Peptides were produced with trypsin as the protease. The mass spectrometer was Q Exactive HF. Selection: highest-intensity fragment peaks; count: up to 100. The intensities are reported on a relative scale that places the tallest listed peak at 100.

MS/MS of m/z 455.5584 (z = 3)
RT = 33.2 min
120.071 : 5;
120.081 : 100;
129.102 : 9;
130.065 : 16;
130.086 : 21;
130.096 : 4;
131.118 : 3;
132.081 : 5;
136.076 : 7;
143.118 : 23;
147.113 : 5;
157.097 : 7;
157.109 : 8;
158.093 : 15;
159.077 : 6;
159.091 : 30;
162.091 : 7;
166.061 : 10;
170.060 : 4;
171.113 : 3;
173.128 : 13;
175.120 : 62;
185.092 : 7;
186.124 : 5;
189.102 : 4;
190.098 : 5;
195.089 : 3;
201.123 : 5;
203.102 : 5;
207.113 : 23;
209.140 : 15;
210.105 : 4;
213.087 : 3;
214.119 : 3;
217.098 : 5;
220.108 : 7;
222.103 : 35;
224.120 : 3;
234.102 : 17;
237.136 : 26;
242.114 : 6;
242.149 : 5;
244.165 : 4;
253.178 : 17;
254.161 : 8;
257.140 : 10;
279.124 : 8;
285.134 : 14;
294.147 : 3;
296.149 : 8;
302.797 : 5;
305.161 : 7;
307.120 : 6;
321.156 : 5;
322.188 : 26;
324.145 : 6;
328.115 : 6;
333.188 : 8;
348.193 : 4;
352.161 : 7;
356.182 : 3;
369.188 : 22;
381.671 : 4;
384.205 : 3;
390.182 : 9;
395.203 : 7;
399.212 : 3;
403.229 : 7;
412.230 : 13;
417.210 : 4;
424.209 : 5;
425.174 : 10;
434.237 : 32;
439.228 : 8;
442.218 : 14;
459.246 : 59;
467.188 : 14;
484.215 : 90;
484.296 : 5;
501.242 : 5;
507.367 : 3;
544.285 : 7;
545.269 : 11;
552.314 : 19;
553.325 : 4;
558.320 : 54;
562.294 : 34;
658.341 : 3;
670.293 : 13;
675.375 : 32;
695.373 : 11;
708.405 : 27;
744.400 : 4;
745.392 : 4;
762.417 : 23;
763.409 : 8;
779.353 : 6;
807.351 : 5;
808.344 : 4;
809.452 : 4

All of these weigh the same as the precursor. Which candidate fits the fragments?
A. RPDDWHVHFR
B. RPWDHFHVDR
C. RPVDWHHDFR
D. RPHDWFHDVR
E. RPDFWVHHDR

Candidate A. Matched ions (b and y): 11 for A, 2 for B, 3 for C, 2 for D and 3 for E.

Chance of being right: 99%
Identified fragments: {"y(1)": 175.120, "y(2)": 322.188, "y(3)": 459.246, "y(4)": 558.320, "y(5)": 695.373, "y(5)++": 348.193, "b(2)": 254.161, "b(3)": 369.188, "b(4)": 484.215, "b(5)": 670.293, "b(6)": 807.351, "y(1)-H2O": 157.109, "y(1)-NH3": 158.093, "y(2)-NH3": 305.161, "y(3)-NH3": 442.218, "b(2)-NH3": 237.136, "b(3)-NH3": 352.161, "b(4)-NH3": 467.188, "a(6)": 779.353, "int(PD-CO)": 185.092, "int(PD)": 213.087, "int(HF-CO)": 257.140, "int(HF)": 285.134, "int(WH-CO)": 296.149, "int(WH)": 324.145, "int(PDD)": 328.115, "int(VHF)": 384.205, "Imm-F": 120.081, "Imm-W": 159.091}
Probably co-isolated: TTGVLTYR [z=2] - b(2) 203.102, y(3) 439.228, y(4) 552.314, y(6) 708.405, y(7) 809.452